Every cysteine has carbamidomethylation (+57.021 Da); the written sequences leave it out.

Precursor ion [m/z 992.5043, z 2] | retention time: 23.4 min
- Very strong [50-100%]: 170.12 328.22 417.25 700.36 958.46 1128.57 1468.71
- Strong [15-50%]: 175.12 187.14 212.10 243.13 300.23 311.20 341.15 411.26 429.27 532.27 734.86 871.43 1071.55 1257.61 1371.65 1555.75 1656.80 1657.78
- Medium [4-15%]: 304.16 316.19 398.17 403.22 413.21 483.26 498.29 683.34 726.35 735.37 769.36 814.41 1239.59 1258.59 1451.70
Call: LK[+86.0368]TSPNEGLSGNPADLER
Probability: 90%
Modified residues: hydroxyisobutyrylation on K2; Formula: C83H138N24O32; Theoretical neutral mass: 1982.9909 Da; Mass error: +1.6 ppm; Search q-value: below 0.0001; Organism: Mus musculus; Residues the ladder does not order: L1-K2, P13-A14
Peaks accounted for:
ion	m/z
y1	175.12
int(PN)	212.10
int(LE)	243.13
a2	300.23
y2	304.16
b2-NH3	311.20
int(K[+86.0368]T)	316.19
b2	328.22
int(PNE)	341.15
int(PNEG)	398.17
int(K[+86.0368]TS)	403.22
b3-H2O	411.26
y3	417.25
b3	429.27
b4-H2O	498.29
y4	532.27
y6-NH3	683.34
y6	700.36
y14-NH3²⁺	726.35
y14²⁺	734.86
y7	814.41
y8	871.43
y9	958.46
y10	1071.55
y11	1128.57
y12	1257.61
y13	1371.65
y14	1468.71
y15	1555.75
y16	1656.80

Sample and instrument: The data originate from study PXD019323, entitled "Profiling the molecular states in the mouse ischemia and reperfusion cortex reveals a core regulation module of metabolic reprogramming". Origin (species): Mus musculus. The proteins had been digested by trypsin. Instrument used: Q Exactive Plus. Fragmentation used: HCD.